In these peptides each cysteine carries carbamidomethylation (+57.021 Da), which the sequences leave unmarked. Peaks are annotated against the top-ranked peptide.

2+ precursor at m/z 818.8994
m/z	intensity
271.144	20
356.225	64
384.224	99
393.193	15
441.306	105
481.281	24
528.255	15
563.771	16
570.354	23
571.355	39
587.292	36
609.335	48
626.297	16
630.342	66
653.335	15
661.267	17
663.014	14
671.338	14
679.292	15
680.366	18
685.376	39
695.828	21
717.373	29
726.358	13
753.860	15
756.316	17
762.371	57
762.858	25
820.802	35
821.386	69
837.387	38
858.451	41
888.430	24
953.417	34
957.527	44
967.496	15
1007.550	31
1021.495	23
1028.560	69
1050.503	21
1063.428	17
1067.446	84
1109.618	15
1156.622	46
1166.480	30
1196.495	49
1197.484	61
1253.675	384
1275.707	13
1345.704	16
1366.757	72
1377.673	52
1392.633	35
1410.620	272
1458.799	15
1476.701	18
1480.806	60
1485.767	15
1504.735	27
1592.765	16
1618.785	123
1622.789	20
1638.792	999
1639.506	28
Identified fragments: 587.292 y5, 837.387 y7, 1067.446 y9, 1196.495 y10, 1410.620 y11, 441.306 b3, 570.354 b4, 685.376 b5, 1050.503 b8, 1504.735 b12, 1392.633 y11-H2O
Sequences that fit:
1. LLK(hib)EDDSYGFHLN: 90%
PTMs: hydroxyisobutyrylation on K3; Chemical formula: C74H109N17O25; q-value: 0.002; Taxon: Mus musculus; Observed mass: 1635.784 Da; Cleavage: one end was not made by the enzyme; Stretches of unproven order: S7-Y8, G9-L12

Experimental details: Sample source (organism): Mus musculus. Experimental condition: material: kidney. Peptides were produced with trypsin as the protease. For these measurements the instrument was timsTOF Pro. These are deconvoluted peaks, so an ion of higher charge, the precursor included, can appear at its 1+ m/z.